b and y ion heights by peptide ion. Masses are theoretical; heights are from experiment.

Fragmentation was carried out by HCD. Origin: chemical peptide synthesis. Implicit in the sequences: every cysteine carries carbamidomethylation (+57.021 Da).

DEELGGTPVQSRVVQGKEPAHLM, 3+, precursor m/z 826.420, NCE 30
[150.058, 0.007] "y1+"
[245.077, 0.867] "b2+"
[263.142, 0.034] "y2+"
[374.119, 0.969] "b3+"
[400.201, 0.152] "y3+"
[471.238, 0.010] "y4+"
[487.203, 0.087] "b4+"
[544.225, 0.046] "b5+"
[568.291, 0.264] "y5+"
[601.246, 0.032] "b6+"
[697.334, 0.055] "y6+"
[702.294, 0.027] "b7+"
[726.393, 0.049] "y13++"
[790.422, 0.066] "y14++"
[826.916, 0.058] "b16++"
[839.956, 0.018] "y15++"
[882.450, 0.058] "y8+"
[888.483, 0.728] "y16++"
[939.007, 0.101] "y17++"
[967.517, 0.226] "y18++"
[996.028, 1.000] "y19++"
[1010.509, 0.028] "y9+"
[1052.570, 0.295] "y20++"
[1108.059, 0.030] "b21++"
[1109.577, 0.045] "y10+"
[1117.092, 0.070] "y21++"

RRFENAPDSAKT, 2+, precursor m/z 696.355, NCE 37
[248.160, 0.139] "y2+"
[313.210, 0.043] "b2+"
[387.704, 0.042] "b6++"
[406.230, 0.057] "y4+"
[436.230, 0.052] "b7++"
[493.744, 1.000] "b8++"
[537.260, 0.113] "b9++"
[572.778, 0.041] "b10++"
[589.320, 0.025] "b4+"
[618.304, 0.048] "y11++"
[618.309, 0.048] "y6+"
[636.826, 0.482] "b11++"
[703.363, 0.037] "b5+"
[774.401, 0.043] "b6+"
[986.480, 0.072] "b8+"
[1144.549, 0.045] "b10+"

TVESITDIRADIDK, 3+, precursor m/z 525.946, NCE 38
[147.113, 0.741] "y1+"
[201.123, 1.000] "b2+"
[262.140, 0.604] "y2+"
[330.166, 0.118] "b3+"
[375.224, 0.264] "y3+"
[415.740, 0.461] "y7++"
[417.198, 0.043] "b4+"
[473.254, 0.054] "y8++"
[490.251, 0.040] "y4+"
[523.777, 0.212] "y9++"
[561.288, 0.073] "y5+"
[580.320, 0.171] "y10++"
[623.836, 0.240] "y11++"
[688.357, 0.279] "y12++"
[717.389, 0.095] "y6+"
[830.473, 0.455] "y7+"
[945.500, 0.218] "y8+"
[1046.548, 0.511] "y9+"
[1159.632, 0.081] "y10+"
[1246.664, 0.053] "y11+"

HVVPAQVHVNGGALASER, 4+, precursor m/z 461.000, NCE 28
[175.119, 0.234] "y1+"
[217.132, 0.024] "b4++"
[231.619, 0.030] "y4++"
[237.135, 0.336] "b2+"
[288.161, 0.039] "y5++"
[304.162, 0.040] "y2+"
[336.203, 0.248] "b3+"
[391.194, 0.577] "y3+"
[434.743, 0.100] "b8++"
[460.590, 0.044] "b14+++"
[462.231, 1.000] "y4+"
[484.277, 0.044] "b9++"
[569.809, 0.131] "b11++"
[575.315, 0.210] "y5+"
[598.320, 0.521] "b12++"
[632.352, 0.042] "b6+"
[633.839, 0.813] "b13++"
[646.352, 0.042] "y6+"
[690.381, 0.102] "b14++"
[731.420, 0.070] "b7+"

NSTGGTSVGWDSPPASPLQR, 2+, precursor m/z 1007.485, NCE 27
[175.119, 0.102] "y1+"
[513.314, 0.432] "y4+"
[518.221, 0.081] "b6+"
[600.346, 0.296] "y5+"
[704.321, 0.104] "b8+"
[768.436, 0.140] "y7+"
[865.489, 0.798] "y8+"
[952.521, 0.422] "y9+"
[1062.449, 0.083] "b11+"
[1067.548, 0.328] "y10+"
[1149.481, 0.169] "b12+"
[1253.627, 0.231] "y11+"
[1310.649, 1.000] "y12+"
[1409.717, 0.139] "y13+"
[1414.623, 0.074] "b15+"
[1496.749, 0.232] "y14+"

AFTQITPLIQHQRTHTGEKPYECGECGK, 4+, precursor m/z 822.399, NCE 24
[147.113, 0.028] "y1+"
[219.113, 0.285] "b2+"
[320.160, 0.130] "b3+"
[364.165, 0.051] "y3+"
[448.219, 0.132] "b4+"
[550.213, 0.086] "y9++"
[561.303, 0.176] "b5+"
[644.346, 0.075] "b17+++"
[662.351, 0.069] "b6+"
[710.260, 0.038] "y6+"
[725.322, 0.033] "y18+++"
[843.397, 0.044] "y21+++"
[875.748, 0.909] "y22+++"
[909.431, 1.000] "y23+++"
[947.125, 0.469] "y24+++"
[989.812, 0.118] "y25+++"
[1023.494, 0.186] "y26+++"
[1099.418, 0.113] "y9+"
[1151.508, 0.075] "y19++"
[1227.513, 0.033] "y10+"
[1313.119, 0.053] "y22++"

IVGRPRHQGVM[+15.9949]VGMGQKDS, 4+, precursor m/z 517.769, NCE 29
[106.050, 0.079] "y1+"
[213.160, 0.065] "b2+"
[221.077, 0.018] "y2+"
[267.630, 0.012] "y5++"
[333.150, 0.049] "y6++"
[334.530, 0.018] "b9+++"
[349.172, 0.144] "y3+"
[361.661, 0.019] "y7++"
[367.553, 0.179] "b10+++"
[408.751, 0.018] "b7++"
[411.195, 0.022] "y8++"
[416.565, 1.000] "b11+++"
[449.587, 0.108] "b12+++"
[468.594, 0.211] "b13+++"
[477.230, 0.016] "y4+"
[501.291, 0.096] "b9++"
[512.275, 0.141] "b14+++"
[534.247, 0.507] "y10++"
[534.252, 0.507] "y5+"
[550.825, 0.442] "b10++"
[624.343, 0.870] "b11++"
[655.009, 0.075] "b18+++"
[665.292, 0.265] "y6+"
[673.877, 0.087] "b12++"
[702.388, 0.607] "b13++"
[722.314, 0.213] "y7+"
[767.908, 0.045] "b14++"
[821.382, 0.058] "y8+"
[860.448, 0.017] "b16++"

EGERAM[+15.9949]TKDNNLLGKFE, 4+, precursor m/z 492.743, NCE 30
[148.060, 0.078] "y1+"
[187.071, 0.007] "b2+"
[295.129, 0.337] "y2+"
[297.168, 0.083] "y5++"
[353.710, 0.006] "y6++"
[383.505, 0.005] "b10+++"
[421.519, 0.006] "b11+++"
[423.224, 0.129] "y3+"
[459.214, 0.007] "b12+++"
[460.219, 0.007] "b8++"
[472.215, 0.021] "b4+"
[475.906, 0.005] "y12+++"
[480.245, 1.000] "y4+"
[517.732, 0.014] "b9++"
[543.252, 0.025] "b5+"
[551.619, 0.005] "y14+++"
[574.754, 0.069] "b10++"
[589.314, 0.007] "y10++"
[593.329, 0.737] "y5+"
[594.633, 0.013] "y15+++"
[613.640, 0.044] "y16+++"
[631.775, 0.299] "b11++"
[688.317, 0.035] "b12++"
[690.288, 0.028] "b6+"
[706.413, 0.021] "y6+"
[791.335, 0.035] "b7+"

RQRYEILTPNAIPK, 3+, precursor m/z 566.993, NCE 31
[147.113, 0.100] "y1+"
[244.166, 0.844] "y2+"
[357.250, 0.013] "y3+"
[367.191, 0.023] "b5++"
[480.275, 0.014] "b7++"
[530.799, 0.120] "b8++"
[636.346, 0.291] "b10++"
[639.382, 0.008] "y6+"
[671.865, 0.927] "b11++"
[728.407, 1.000] "b12++"
[1342.723, 0.009] "b11+"

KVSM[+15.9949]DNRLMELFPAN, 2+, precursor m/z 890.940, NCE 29
[133.061, 0.047] "y1+"
[204.098, 0.055] "y2+"
[228.171, 0.049] "b2+"
[301.151, 1.000] "y3+"
[448.219, 0.193] "y4+"
[577.265, 0.034] "b5+"
[610.792, 0.170] "b10++"
[667.334, 0.419] "b11++"
[690.346, 0.026] "y6+"
[740.868, 0.586] "b12++"
[789.394, 0.115] "b13++"
[824.913, 0.194] "b14++"
[1091.534, 0.033] "b9+"
[1204.614, 0.029] "y10+"
[1333.660, 0.111] "b11+"
[1480.729, 0.180] "b12+"

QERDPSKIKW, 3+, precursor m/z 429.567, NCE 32
[205.097, 0.203] "y1+"
[258.108, 0.009] "b2+"
[265.122, 0.037] "b4++"
[287.689, 0.013] "y4++"
[313.648, 0.014] "b5++"
[331.205, 0.015] "y5++"
[333.192, 0.270] "y2+"
[379.732, 0.754] "y6++"
[414.210, 0.062] "b3+"
[421.212, 0.037] "b7++"
[446.276, 0.113] "y3+"
[477.754, 0.054] "b8++"
[515.296, 0.028] "y8++"
[529.237, 1.000] "b4+"
[541.801, 0.083] "b9++"
[574.371, 0.151] "y4+"
[579.817, 0.056] "y9++"
[626.289, 0.011] "b5+"
[661.403, 0.269] "y5+"
[713.321, 0.090] "b6+"
[758.456, 0.050] "y6+"
[841.416, 0.071] "b7+"
[954.500, 0.042] "b8+"

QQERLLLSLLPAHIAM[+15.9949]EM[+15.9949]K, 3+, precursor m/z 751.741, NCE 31
[147.113, 0.148] "y1+"
[294.148, 0.228] "y2+"
[328.180, 0.020] "b5++"
[384.722, 0.096] "b6++"
[423.191, 0.024] "y3+"
[441.264, 0.172] "b7++"
[446.207, 0.375] "y7++"
[481.725, 0.052] "y8++"
[484.780, 0.709] "b8++"
[530.252, 1.000] "y9++"
[541.322, 0.187] "b9++"
[570.226, 0.058] "y4+"
[586.794, 0.141] "y10++"
[597.864, 0.108] "b10++"
[641.263, 0.327] "y5+"
[646.390, 0.014] "b11++"
[655.352, 0.052] "b5+"
[686.852, 0.019] "y12++"
[743.394, 0.016] "y13++"
[750.438, 0.148] "b13++"
[754.347, 0.237] "y6+"
[768.436, 0.115] "b6+"
[806.980, 0.082] "b14++"
[881.520, 0.103] "b7+"
[891.406, 0.192] "y7+"
[916.017, 0.047] "b16++"
[934.528, 0.049] "y16++"
[962.443, 0.120] "y8+"
[968.552, 0.401] "b8+"
[1059.496, 0.807] "y9+"
[1081.636, 0.743] "b9+"
[1172.580, 0.052] "y10+"
[1194.720, 0.857] "b10+"
[1362.810, 0.105] "b12+"